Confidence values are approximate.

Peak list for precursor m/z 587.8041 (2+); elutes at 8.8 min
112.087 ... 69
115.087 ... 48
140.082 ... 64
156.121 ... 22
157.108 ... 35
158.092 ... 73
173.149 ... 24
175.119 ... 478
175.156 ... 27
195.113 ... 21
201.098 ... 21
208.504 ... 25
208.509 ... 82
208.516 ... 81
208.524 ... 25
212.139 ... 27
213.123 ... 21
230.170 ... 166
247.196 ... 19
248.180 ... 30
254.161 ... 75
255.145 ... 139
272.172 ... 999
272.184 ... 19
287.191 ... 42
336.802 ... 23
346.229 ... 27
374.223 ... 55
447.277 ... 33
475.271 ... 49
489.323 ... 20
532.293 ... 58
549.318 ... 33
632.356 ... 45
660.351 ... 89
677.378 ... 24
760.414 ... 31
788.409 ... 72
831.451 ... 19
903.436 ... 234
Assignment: (+229.16)-GSTGQQDPR (prob. 0.99)
Modified residues: a TMT 6/10/11-plex tag on the N-terminus; Calculated monoisotopic mass: 1173.5941 Da; Matched intensity: 80%; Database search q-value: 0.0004; From protein: E3 ubiquitin-protein ligase RNF185 (RNF185, Q96GF1); Residues: 95-103; Organism: Homo sapiens; Measured neutral mass: 1173.594 Da
Peak identities: {"112.087": "Imm-R-NH3", "157.108": "y1-H2O", "158.092": "y1-NH3", "175.119": "y1", "230.170": "whole tag", "254.161": "y2-H2O", "255.145": "y2-NH3", "272.172": "y2", "287.191": "b1", "346.229": "a2", "374.223": "b2", "447.277": "a3", "475.271": "b3", "532.293": "b4", "632.356": "a5", "660.351": "b5", "760.414": "a6", "788.409": "b6", "903.436": "b7"}

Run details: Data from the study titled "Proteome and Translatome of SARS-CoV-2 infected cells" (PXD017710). Species: Homo sapiens. Experimental condition: run type: fraction series; material: cells; fraction: 1. Proteolytic enzyme: trypsin. The peptide ions were fragmented by HCD; the mass spectrometer was Q Exactive HF.